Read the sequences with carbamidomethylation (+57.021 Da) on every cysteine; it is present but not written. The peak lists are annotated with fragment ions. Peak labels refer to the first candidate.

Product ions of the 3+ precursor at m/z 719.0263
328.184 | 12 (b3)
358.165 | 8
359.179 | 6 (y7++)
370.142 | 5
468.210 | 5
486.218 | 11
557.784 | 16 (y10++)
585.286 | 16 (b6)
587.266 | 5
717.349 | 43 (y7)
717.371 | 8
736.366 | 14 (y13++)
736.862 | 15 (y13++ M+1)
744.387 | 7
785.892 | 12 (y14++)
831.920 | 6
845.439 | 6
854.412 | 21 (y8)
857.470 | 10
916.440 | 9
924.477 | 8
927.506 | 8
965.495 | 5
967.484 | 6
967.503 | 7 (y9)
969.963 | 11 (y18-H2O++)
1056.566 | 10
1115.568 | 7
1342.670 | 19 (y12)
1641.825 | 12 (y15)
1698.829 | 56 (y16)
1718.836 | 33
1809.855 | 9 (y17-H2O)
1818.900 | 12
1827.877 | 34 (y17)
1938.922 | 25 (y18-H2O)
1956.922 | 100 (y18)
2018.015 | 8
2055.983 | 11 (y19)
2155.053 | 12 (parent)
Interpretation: VVEEGAVEEVFLHPASDTAR, very strong, 99%
Mods: none | Molecular formula: C94H147N25O33 | Precursor error: -1.0 ppm | Cleavages seen: 12 of 19 | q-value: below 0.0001 | Organism: Caulobacter vibrioides | Neutral mass: 2154.057 Da | Order not shown by the fragments: E9-V10, P14-R20
Looks chimeric with: KVTTNAEIAQVGTISANGDKEVGEMIAK, 4+, precursor 719.38. Ions: 744.387 b7, 857.470 b8, 1056.566 b10, 2018.015 y20

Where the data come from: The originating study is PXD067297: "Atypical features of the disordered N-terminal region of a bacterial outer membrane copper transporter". The sample was taken from Caulobacter vibrioides NA1000. Recorded for this sample: strain: NA1000; medium: PYE. enzyme=trypsin. The instrument in this experiment was timsTOF Pro.